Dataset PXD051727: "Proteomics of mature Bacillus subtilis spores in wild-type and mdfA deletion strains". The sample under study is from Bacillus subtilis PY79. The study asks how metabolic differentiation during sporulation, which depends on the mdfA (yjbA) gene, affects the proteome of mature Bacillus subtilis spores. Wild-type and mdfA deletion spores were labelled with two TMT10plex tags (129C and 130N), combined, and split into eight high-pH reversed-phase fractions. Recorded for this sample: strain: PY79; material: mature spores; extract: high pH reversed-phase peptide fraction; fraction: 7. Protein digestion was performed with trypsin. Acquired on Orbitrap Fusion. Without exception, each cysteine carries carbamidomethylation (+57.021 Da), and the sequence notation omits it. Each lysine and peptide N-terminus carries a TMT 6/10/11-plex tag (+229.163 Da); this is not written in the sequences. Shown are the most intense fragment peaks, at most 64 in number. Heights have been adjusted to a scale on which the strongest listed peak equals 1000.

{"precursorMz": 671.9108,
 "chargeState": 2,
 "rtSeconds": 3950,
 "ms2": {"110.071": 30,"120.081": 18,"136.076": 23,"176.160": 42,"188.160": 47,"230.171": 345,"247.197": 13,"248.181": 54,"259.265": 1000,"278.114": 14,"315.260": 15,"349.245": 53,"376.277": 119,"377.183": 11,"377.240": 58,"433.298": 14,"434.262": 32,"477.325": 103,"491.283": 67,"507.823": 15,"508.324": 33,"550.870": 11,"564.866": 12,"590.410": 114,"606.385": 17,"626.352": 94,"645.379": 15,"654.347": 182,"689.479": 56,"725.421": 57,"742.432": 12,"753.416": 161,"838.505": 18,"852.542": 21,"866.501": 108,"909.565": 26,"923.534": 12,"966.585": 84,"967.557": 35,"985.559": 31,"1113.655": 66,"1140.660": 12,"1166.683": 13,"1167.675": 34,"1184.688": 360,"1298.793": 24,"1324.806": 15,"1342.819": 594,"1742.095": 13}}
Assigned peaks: 376.277 y1; 477.325 y2; 590.410 y3; 689.479 y4; 852.542 y5; 909.565 y6; 966.585 y7; 377.240 b1; 434.262 b2; 491.283 b3; 654.347 b4; 753.416 b5; 866.501 b6; 967.557 b7; 349.245 a1; 626.352 a4; 725.421 a5; 838.505 a6; 1342.819 precursor; 278.114 internal GGY; 377.183 internal GGYV; 120.081 immonium F; 136.076 immonium Y; 230.171 cleaved tag
Ranking:
* FGGYVLTK (prob. 99%)
Mods: only the fixed ones
Intensity explained: 56%
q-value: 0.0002
From protein: Phosphoglucosamine mutase (glmM, O34824)
Protein positions: 29-36
Precursor neutral mass: 1341.807 Da
Order not shown by the fragments: none